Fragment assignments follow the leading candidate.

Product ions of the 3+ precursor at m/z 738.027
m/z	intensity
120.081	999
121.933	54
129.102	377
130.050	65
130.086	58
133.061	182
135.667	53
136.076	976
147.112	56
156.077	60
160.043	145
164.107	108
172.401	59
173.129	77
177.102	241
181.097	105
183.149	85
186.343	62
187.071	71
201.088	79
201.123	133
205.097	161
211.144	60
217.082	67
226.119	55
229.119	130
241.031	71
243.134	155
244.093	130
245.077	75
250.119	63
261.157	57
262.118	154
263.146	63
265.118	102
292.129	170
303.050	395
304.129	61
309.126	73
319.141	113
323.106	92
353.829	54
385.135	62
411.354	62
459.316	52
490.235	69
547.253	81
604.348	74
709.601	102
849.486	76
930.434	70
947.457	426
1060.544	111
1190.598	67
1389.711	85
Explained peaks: y1 (147.11) | y2 (261.16) | y5 (604.35) | y8 (947.46) | y9 (1060.54) | y12 (1389.71) | b2 (205.10) | b3 (262.12) | y1-H2O (129.10) | y1-NH3 (130.09) | y8-NH3 (930.43) | a2 (177.10) | internal GGFG (319.14) | Imm-F (120.08)
Leading candidate: FGGFGEVESIELPMDNKTNK [90%]
PTMs: none
Monoisotopic mass: 2211.0518 Da
Cleavages seen: 8 of 19
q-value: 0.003
Observed mass: 2211.059 Da
Residues whose order the peaks leave open: F1-G2, F4-E8, S9-E11, P13-D15, N16-T18

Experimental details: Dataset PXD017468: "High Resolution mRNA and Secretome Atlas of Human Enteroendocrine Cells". The sample was prepared from Homo sapiens. Human gut organoids were induced to form enteroendocrine cells by transient NEUROG3 expression to map the hormones and peptides these cells secrete. Conditioned media from forskolin-stimulated organoids were split by a 10 kDa filter, and the endogenous peptide filtrate was analysed by LC-MS. Ileal enteroendocrine organoid secretomes are compared with control organoids in triplicate. Sample details: material: organoid conditioned medium; treatment: forskolin; dose: 10 µM; time: 24 h secretion after 5 days differentiation; extract: 10 kDa filtrate, endogenous peptides. Proteins were subjected to digestion with trypsin. MS instrument: Q Exactive HF | fragmentation: HCD.